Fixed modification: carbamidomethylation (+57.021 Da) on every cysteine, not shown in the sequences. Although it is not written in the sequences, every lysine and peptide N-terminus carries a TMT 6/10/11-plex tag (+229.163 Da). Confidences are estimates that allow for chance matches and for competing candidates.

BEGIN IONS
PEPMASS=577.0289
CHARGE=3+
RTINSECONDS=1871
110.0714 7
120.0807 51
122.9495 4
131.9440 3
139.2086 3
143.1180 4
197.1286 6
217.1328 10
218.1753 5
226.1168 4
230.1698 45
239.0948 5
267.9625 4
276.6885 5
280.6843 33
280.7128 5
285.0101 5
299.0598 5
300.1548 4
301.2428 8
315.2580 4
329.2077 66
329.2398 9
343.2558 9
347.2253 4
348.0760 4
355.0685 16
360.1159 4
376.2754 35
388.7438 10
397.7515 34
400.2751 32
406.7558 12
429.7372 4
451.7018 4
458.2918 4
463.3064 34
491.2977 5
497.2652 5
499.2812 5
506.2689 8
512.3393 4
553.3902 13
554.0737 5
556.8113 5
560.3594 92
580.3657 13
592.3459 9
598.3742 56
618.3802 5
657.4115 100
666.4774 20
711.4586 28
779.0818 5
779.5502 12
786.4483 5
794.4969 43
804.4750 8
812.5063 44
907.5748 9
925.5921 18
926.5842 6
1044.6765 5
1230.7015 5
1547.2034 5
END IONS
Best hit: VAPTITLFPPSK, 0.99
Modifications: only the fixed ones
Chemical formula: C77[13C]8H139N15[15N]2O20
Precursor error: +3.3 ppm
Matched intensity: 70%
Backbone bonds with an ion: 10 of 11
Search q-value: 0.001
Precursor neutral mass: 1728.065 Da
Fragment annotation:
| m/z | ion |
|---|---|
| 120.0807 | immonium F |
| 230.1698 | whole tag |
| 280.6843 | y3^2 |
| 301.2428 | a1 |
| 329.2077 | y4^2 |
| 329.2398 | b1 |
| 376.2754 | y1 |
| 400.2751 | b2 |
| 463.3064 | y2 |
| 560.3594 | y3 |
| 580.3657 | b4-H2O |
| 598.3742 | b4 |
| 657.4115 | y4 |
| 711.4586 | b5 |
| 794.4969 | b6-H2O |
| 804.4750 | y5 |
| 812.5063 | b6 |
| 907.5748 | b7-H2O |
| 925.5921 | b7 |

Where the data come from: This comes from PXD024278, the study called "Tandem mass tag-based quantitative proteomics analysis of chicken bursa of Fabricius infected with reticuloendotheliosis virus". organism=Gallus gallus. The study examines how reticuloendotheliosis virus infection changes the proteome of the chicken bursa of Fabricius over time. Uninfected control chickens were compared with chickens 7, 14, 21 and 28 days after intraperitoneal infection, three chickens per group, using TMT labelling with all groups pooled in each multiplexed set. Experimental condition: strain: specific-pathogen-free chicken; material: bursa of Fabricius; fraction: 8. The digest was prepared with trypsin. Instrument: Q Exactive Plus (fragmentation by HCD).